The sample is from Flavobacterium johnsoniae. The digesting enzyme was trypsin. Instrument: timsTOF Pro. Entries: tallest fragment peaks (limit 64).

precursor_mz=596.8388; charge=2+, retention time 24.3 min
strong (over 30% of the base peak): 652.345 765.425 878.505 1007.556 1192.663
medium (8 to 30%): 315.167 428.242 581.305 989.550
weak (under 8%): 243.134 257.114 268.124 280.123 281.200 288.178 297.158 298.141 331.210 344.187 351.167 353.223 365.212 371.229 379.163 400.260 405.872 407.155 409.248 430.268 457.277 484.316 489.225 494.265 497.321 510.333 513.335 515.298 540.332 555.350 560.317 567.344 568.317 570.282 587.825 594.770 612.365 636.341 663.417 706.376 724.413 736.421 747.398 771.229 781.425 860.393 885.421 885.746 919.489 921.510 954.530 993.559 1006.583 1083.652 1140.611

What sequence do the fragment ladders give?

Precursor neutral mass is 1191.663 Da (m/z 596.8388, charge state 2+).

y ions: C-terminus first, starting mass water plus a proton (19.018):
y(n) 331.210: +312.192 = possibly R + R
y(n) 494.265: +163.055 = Y
y(n) 581.305: +87.040 = S
y(n) 652.345: +71.040 = A
y(n) 765.425: +113.080 = L/I
y(n) 878.505: +113.080 = L/I
y(n) 1007.556: +129.051 = E
Gap between the last y ion and the whole peptide (MH+): 185.11 = possibly G + K (order not shown)

b-ion series, N-terminus onward, starting at 1.007 (a proton):
b(n) 315.167: +314.160 = possibly K + W (order not shown)
b(n) 428.242: +113.075 = L/I
b(n) 612.365: +184.123 = possibly A + L/I (order not shown)
b(n) 919.489: +307.124 = residues not identified by this step
End of the b ladder to MH+ - H2O: 255.17 = possibly R + V (order not shown)

From b 919.489, y 331.210 and the neutral mass: 57.02 = G

Putting the steps together: {185.11}ELLASYG{255.17}. This is not a full sequence. Any L could be I.

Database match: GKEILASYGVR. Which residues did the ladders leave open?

GK accounts for the 185.11 gap (calc. 185.116).
VR accounts for the 255.17 gap (calc. 255.170).
Whole peptide: calculated 1191.661 Da, measured 1191.663.

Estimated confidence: 0.99
Fragment ions: 243.134 = int. EI; 297.158 = b3-H2O+; 298.141 = b3-NH3+; 315.167 = b3+; 331.210 = y3+; 371.229 = int. KEI; 379.163 = int. ASYG; 428.242 = b4+; 484.316 = int. KEIL; 494.265 = y4+; 568.317 = y10++; 581.305 = y5+; 587.825 = precursor-H2O++; 612.365 = b6+; 652.345 = y6+; 765.425 = y7+; 878.505 = y8+; 919.489 = b9+; 989.550 = y9-H2O+; 1007.556 = y9+; 1192.663 = precursor+